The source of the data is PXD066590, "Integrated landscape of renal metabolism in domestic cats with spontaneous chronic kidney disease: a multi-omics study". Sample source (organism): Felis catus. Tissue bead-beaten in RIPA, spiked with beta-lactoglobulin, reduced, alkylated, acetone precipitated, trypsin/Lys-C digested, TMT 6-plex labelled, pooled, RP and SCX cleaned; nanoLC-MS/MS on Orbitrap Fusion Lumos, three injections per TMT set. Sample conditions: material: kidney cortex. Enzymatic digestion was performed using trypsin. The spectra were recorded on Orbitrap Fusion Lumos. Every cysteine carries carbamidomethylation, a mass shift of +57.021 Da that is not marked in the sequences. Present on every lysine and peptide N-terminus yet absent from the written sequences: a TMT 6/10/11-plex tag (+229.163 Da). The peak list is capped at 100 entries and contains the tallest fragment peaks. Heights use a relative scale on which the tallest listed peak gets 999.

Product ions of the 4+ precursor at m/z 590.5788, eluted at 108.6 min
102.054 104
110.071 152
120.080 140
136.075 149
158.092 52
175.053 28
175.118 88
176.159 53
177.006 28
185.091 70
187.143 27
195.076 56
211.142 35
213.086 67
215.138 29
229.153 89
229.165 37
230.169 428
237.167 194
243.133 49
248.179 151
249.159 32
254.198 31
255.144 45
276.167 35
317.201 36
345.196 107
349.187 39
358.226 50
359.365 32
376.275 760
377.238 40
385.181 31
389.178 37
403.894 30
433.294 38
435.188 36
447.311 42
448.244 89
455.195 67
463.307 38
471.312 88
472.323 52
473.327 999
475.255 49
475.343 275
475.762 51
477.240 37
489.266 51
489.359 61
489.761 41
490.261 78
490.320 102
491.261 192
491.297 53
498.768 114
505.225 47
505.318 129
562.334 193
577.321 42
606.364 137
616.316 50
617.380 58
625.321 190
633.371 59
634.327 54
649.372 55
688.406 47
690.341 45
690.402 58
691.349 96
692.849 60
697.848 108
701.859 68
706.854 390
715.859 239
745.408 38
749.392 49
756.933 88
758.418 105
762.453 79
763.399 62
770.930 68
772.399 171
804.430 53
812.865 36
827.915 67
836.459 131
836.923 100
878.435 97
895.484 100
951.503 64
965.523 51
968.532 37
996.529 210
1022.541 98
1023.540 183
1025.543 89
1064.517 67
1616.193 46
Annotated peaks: {"376.275": "y1", "473.327": "y2", "237.167": "y2(2+)", "951.503": "y15(2+)", "758.418": "b5", "895.484": "b6", "448.244": "b6(2+)", "996.529": "b7", "498.768": "b7(2+)", "634.327": "b10(2+)", "715.859": "b11(2+)", "772.399": "b12(2+)", "836.923": "b13(2+)", "489.761": "b7-18(2+)", "490.261": "b7-17(2+)", "625.321": "b10-18(2+)", "706.854": "b11-18(2+)", "763.399": "b12-18(2+)", "827.915": "b13-18(2+)", "878.435": "b14-18(2+)", "968.532": "a7", "185.091": "internal-PS", "187.143": "internal-TL-28", "211.142": "internal-LP", "215.138": "internal-TL", "243.133": "internal-IE", "435.188": "internal-PSSY", "102.054": "E immonium", "110.071": "H immonium", "136.075": "Y immonium", "230.169": "tag ion"}
Best match: LDNVSHTPSSYIETLPK
Confidence: very strong
Elemental formula: C100[13C]8H173N23[15N]2O33
Precursor mass error: +1.0 ppm
Intensity explained: 52%
Cleavages seen: 10 of 16
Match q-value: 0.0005
Residues whose order the peaks leave open: L1-D2, N3-S5, P8-S10, T14-L15